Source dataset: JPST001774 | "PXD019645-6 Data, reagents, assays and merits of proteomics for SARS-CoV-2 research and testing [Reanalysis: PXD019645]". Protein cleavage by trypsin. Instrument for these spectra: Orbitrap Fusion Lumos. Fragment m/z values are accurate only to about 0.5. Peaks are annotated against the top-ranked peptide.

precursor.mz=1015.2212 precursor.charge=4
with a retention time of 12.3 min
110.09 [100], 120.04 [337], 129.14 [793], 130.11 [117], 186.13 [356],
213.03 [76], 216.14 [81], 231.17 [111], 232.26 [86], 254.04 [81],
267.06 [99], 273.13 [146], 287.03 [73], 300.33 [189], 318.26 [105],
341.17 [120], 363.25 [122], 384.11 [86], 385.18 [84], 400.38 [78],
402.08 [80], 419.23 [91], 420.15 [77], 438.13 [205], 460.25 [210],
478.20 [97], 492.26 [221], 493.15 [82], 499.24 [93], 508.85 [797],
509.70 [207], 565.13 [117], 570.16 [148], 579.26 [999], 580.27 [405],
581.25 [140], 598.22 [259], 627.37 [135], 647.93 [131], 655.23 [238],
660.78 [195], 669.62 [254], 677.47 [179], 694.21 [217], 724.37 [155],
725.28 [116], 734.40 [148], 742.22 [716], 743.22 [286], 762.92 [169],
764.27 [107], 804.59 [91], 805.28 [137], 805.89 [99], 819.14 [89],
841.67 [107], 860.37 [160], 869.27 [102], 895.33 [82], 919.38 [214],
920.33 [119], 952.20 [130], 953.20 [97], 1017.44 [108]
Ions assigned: imm. H 110.09 | imm. F 120.04 | b2-NH3 213.03 | y8^2+ 460.25 | y4 492.26 | y4 isotope 493.15 | y9^2+ 508.85 | a6 570.16 | y5 579.26 | y5 isotope 580.27 | b6 598.22 | b7 655.23 | y6 694.21 | b8 742.22 | b8 isotope 743.22 | y7-NH3 805.28 | b17^2+ 819.14 | y8 919.38 | y8 isotope 920.33
Peptide candidates:
1. DNSGSHGSPISGKLEGIFFSC[Carbamidomethyl]STEFNTGKPPQDSPYGR: probable
Mods: carbamidomethylation on C21; Elemental formula: C175H261N49O61S; Share of listed intensity explained: 47%; Precursor neutral mass: 4056.856 Da; Stretches of unproven order: D1-H6, P9-I17, F18-K29, P31-Q32, P35-R38